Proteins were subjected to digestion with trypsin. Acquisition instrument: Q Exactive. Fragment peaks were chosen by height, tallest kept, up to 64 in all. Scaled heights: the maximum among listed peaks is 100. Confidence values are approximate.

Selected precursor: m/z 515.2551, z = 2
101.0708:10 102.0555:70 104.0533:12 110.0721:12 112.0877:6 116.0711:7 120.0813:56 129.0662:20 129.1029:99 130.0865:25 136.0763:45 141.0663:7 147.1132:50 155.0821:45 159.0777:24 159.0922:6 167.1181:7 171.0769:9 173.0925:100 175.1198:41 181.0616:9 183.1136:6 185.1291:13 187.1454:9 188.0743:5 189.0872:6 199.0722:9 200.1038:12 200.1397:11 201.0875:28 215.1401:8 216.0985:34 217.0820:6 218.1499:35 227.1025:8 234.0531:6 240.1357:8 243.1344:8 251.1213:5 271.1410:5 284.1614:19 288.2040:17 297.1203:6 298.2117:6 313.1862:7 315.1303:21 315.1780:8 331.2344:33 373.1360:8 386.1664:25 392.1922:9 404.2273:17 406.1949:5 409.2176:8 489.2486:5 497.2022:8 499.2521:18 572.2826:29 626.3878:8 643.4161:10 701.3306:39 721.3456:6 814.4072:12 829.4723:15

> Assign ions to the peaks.
102.0555 immonium E
112.0877 immonium R-NH3
120.0813 immonium F
136.0763 immonium Y
175.1198 y(1)
199.0722 b(2)-NH3
216.0985 b(2)
392.1922 y(3)-NH3
406.1949 int(IEY)
409.2176 y(3)
572.2826 y(4)
701.3306 y(5)
814.4072 y(6)

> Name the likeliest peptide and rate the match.
TNIEYFSR (very high, 99%)

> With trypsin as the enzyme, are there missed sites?
The peptide contains none.